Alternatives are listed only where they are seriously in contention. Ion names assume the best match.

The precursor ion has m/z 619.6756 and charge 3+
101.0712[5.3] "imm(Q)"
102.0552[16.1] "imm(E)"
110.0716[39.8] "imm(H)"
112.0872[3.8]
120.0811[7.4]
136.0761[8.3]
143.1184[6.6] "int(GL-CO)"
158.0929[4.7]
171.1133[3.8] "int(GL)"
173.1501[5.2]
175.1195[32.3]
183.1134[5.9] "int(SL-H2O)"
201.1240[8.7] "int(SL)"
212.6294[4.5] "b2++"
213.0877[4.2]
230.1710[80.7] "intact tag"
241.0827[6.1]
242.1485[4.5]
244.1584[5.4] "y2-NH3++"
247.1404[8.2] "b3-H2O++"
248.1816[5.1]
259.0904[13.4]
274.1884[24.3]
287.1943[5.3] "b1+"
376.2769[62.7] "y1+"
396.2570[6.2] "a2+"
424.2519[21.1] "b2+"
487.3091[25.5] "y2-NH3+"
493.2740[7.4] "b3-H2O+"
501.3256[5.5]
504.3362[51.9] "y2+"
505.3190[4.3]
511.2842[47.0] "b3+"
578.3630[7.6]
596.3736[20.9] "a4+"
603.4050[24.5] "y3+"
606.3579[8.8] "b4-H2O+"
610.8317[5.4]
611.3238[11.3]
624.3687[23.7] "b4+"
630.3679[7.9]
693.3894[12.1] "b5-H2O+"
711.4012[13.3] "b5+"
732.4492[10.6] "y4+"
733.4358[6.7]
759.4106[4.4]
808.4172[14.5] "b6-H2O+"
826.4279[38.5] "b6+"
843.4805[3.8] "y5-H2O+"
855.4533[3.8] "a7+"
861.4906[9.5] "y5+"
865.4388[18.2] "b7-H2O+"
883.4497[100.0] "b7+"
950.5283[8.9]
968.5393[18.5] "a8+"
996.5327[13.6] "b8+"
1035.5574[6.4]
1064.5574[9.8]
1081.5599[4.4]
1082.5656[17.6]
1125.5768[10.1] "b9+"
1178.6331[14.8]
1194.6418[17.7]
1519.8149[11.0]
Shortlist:
* [TMT6plex]-GHSLSDGLEEVQK[TMT6plex] [99%]
Formula: C74[13C]8H135N19[15N]2O27
Matched intensity: 74%
Bond coverage: 12 of 12
From protein: Metaxin-2 (MTX2, O75431)
Neutral mass: 1856.005 Da
Stretches of unproven order: none

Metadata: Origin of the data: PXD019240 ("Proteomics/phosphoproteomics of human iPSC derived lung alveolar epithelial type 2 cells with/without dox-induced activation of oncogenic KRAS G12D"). The sample was prepared from Homo sapiens. Sample details: strain: iPSC line with NKX2-1 GFP and SFTPC tdTomato reporters; material: iPSC-derived alveolar epithelial type 2 cells; genotype: doxycycline-inducible KRAS G12D in AAVS1; extract: whole proteome; tmt mix: doxycycline vs vehicle. The proteins underwent trypsin digestion. Note that the instrument was Q Exactive HF-X. Note that fragments of known charge are reported as if singly charged.